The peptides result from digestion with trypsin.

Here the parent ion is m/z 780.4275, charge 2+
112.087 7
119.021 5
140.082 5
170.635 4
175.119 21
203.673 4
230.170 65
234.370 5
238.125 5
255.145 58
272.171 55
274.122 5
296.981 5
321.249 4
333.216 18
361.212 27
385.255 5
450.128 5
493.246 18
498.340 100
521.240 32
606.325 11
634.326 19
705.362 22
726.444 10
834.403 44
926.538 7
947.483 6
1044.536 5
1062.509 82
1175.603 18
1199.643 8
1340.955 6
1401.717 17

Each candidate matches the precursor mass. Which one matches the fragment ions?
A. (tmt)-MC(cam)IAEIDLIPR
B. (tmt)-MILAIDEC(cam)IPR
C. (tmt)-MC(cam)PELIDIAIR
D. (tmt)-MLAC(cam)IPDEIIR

The answer is A, (tmt)-MC(cam)IAEIDLIPR. Tally of matched b and y ions: 15 for A, 6 for B, 4 for C and 4 for D.

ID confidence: almost certain, 99%
Peaks accounted for: 112.087 is immonium R-NH3 | 175.119 is y1 | 230.170 is tag ion | 255.145 is y2-NH3 | 272.171 is y2 | 274.122 is internal C(cam)I | 333.216 is a1 | 361.212 is b1 | 385.255 is y3 | 493.246 is a2 | 498.340 is y4 | 521.240 is b2 | 606.325 is a3 | 634.326 is b3 | 705.362 is b4 | 726.444 is y6 | 834.403 is b5 | 926.538 is y8 | 947.483 is b6 | 1062.509 is b7 | 1175.603 is b8 | 1199.643 is y10